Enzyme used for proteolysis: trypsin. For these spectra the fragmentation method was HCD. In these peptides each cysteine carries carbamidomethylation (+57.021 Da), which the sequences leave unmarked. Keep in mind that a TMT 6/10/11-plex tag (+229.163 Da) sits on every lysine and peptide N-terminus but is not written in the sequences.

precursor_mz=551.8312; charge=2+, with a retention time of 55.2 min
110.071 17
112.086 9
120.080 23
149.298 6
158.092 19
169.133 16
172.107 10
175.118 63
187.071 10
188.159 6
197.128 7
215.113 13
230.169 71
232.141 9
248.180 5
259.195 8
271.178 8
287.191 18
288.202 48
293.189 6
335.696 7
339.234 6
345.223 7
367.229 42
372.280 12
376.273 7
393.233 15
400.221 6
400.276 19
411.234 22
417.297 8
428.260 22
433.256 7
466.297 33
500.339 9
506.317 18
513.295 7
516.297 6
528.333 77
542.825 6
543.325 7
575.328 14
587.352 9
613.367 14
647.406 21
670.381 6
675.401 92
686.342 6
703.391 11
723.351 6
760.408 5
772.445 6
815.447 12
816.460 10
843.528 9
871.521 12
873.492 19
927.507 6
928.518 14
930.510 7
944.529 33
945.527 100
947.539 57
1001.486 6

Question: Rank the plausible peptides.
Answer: GLQFPVGR
Probability correct: 99%

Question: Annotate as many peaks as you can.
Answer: imm R-NH3 (112.09), imm F (120.08), y1-NH3 (158.09), int(PV-CO) (169.13), y1 (175.12), int(PV) (197.13), y2-NH3 (215.11), tag ion (230.17), y2 (232.14), a1 (259.20), b1 (287.19), a2 (372.28), y7-NH3^2+ (400.22), b2 (400.28), y4-NH3 (411.23), y4 (428.26), a3 (500.34), b3 (528.33), parent-H2O^2+ (542.83), parent-H2O^2+ isotope (543.33), y5 (575.33), a4 (647.41), b4 (675.40), y6 (703.39), b5 (772.45), a6 (843.53), b6 (871.52)

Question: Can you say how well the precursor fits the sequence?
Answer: Calculated m/z 551.8322 implies an error of -1.7 ppm.